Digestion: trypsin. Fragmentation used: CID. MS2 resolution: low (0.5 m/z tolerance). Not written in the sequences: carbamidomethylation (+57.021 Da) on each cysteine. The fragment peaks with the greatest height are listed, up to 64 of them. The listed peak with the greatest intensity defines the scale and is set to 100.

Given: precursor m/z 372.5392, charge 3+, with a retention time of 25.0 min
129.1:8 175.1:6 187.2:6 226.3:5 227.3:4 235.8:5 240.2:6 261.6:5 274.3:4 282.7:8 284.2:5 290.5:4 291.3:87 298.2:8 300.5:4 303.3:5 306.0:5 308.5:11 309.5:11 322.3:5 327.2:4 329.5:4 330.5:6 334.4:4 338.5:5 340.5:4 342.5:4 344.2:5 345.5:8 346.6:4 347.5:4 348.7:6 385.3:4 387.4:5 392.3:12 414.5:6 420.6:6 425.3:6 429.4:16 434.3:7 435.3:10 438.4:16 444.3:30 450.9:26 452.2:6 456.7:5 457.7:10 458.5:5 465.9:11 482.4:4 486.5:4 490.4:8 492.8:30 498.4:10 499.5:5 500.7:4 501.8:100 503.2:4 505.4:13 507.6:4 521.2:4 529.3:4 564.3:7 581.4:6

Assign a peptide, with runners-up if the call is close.
IDRLPETSGK
Certainty: 99%

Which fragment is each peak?
501.8 [y9++] | 291.3 [y3+] | 492.8 [y9-H2O++] | 444.3 [y8++] | 392.3 [y4+] | 498.4 [b4+] | 435.3 [y8-H2O++] | 298.2 [b5++] | 385.3 [b3+]